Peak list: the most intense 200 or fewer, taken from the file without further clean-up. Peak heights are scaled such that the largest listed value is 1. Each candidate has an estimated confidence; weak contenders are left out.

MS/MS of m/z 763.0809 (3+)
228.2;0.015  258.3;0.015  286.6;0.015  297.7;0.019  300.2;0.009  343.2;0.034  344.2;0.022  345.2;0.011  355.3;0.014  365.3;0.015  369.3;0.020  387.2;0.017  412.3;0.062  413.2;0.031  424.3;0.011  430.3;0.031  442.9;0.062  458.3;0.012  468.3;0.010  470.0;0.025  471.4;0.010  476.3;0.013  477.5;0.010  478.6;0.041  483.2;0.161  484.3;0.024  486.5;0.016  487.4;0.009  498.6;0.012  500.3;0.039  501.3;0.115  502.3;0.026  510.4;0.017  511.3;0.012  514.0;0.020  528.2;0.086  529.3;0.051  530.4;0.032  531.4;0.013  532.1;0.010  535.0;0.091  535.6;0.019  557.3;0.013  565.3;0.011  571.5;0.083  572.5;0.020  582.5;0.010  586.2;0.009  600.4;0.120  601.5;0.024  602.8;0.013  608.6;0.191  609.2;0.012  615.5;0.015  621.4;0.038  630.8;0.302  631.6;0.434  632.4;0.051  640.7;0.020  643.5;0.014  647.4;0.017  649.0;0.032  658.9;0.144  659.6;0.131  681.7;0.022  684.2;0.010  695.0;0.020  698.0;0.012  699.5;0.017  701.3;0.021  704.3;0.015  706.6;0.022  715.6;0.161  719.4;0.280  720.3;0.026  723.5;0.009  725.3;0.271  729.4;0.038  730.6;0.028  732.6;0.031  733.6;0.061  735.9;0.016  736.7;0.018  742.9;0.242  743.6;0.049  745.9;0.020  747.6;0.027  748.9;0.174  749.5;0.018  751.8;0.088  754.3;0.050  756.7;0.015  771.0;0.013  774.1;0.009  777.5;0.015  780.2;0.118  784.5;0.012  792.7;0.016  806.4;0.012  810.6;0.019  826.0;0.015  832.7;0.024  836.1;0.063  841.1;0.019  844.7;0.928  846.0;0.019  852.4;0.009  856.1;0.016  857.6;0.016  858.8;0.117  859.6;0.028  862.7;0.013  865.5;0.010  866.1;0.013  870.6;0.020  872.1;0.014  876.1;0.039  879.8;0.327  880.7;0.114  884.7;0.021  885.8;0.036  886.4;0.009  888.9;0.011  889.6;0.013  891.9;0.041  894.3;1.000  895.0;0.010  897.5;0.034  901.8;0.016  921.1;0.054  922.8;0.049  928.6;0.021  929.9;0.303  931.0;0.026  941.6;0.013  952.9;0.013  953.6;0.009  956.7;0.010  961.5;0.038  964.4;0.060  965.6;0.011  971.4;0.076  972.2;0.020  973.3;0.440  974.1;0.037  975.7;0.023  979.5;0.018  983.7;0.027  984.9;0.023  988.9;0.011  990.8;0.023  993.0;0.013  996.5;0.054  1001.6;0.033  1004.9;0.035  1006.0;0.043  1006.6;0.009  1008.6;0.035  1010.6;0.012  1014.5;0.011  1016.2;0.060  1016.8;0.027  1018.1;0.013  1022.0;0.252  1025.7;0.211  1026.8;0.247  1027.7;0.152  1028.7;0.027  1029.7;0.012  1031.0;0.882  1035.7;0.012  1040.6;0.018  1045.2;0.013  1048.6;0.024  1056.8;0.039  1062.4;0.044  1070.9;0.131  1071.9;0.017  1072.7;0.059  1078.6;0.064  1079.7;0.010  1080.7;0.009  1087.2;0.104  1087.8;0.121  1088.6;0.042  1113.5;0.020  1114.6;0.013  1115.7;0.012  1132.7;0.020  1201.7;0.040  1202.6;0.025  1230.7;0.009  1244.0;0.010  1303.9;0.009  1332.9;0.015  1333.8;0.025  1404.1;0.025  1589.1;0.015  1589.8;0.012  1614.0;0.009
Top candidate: (carb)-AIDSAVEELTFIAGQKPVVTR
ID confidence: 85%
Runners-up: none found
Mods: carbamylation on the N-terminus
Molecular formula: C101H167N27O33
Calculated monoisotopic mass: 2286.2220 Da
Precursor mass error: -0.5 ppm
Matched intensity: 47%
Bonds covered: 13 of 20
Protein match: Large ribosomal subunit protein uL5 (rplE, P12877)
Protein's organism: Bacillus subtilis
Neutral mass: 2286.221 Da
Order not fixed by the main ion series: I12-A13, G14-K16, P17-R21
Peak assignments: 343.2 -> b3; 430.3 -> b4; 483.2 -> b5-H2O; 484.3 -> b5-H2O isotope; 501.3 -> b5; 502.3 -> b5 isotope; 528.2 -> b10-H2O++ or b10-NH3++; 535.0 -> y10++; 571.5 -> y5; 572.5 -> y5 isotope; 600.4 -> b6; 601.5 -> b6 isotope; 608.6 -> y11++; 658.9 -> y12++; 715.6 -> y13++; 725.3 -> y20+++; 729.4 -> b7; 780.2 -> y14++; 844.7 -> y15++; 858.8 -> b16++; 884.7 -> y8; 894.3 -> y16++; 929.9 -> y17++; 971.4 -> b9; 973.3 -> y18++; 1022.0 -> y19-H2O++ or y19-NH3++; 1031.0 -> y19++; 1087.2 -> y20++

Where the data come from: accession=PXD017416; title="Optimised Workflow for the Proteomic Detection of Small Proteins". Sampled organism(s): Bacillus subtilis subsp. subtilis str. 168. Recorded for this sample: strain: 168 trp+; material: cells; extract: Lys-C digest; method: LTQ Orbitrap Elite, CID. Fragmentation: CID. Expect fragment mass errors of up to 0.5 m/z.